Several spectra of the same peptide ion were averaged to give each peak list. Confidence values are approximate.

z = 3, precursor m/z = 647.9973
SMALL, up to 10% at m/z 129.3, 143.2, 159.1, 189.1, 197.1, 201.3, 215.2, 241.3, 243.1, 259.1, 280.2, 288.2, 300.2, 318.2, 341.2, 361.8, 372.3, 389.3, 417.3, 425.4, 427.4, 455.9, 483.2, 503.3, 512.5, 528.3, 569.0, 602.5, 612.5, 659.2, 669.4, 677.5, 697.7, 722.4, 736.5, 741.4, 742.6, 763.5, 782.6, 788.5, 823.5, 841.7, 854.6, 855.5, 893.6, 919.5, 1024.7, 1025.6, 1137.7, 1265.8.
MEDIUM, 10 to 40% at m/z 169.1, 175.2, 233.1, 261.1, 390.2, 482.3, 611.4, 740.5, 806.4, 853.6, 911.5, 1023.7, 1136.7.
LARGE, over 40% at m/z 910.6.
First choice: M(+15.99)LGVMEELLGLEEGHIR (confident)
PTMs: oxidation on M1
Elemental formula: C83H140N22O27S2
Monoisotopic mass: 1940.9700 Da
Intensity explained: 74%
What each peak is: y1 = 175.2, y2 = 288.2, y3 = 425.4, y4 = 482.3, y5 = 611.4, y6 = 740.5, y7 = 853.6, y7^2 = 427.4, y8 = 910.6, y8^2 = 455.9, y9 = 1023.7, y9^2 = 512.5, y10 = 1136.7, y10^2 = 569.0, y11 = 1265.8, y13^2 = 763.5, y15^2 = 841.7, b2 = 261.1, b3 = 318.2, b4 = 417.3, b6 = 677.5, b7 = 806.4, b8 = 919.5, b2-H2O = 243.1, b3-H2O = 300.2, b7-H2O = 788.5, a2 = 233.1, a4 = 389.3, y4 M+1 = 483.2, y5 M+1 = 612.5, y6 M+1 = 741.4, y7 M+1 = 854.6, y8 M+1 = 911.5, y9 M+1 = 1024.7, y10 M+1 = 1137.7

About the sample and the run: Taxonomy: Zea mays. The peptide ions were fragmented by HCD. Low-resolution MS/MS; allow 0.5 m/z on fragment masses.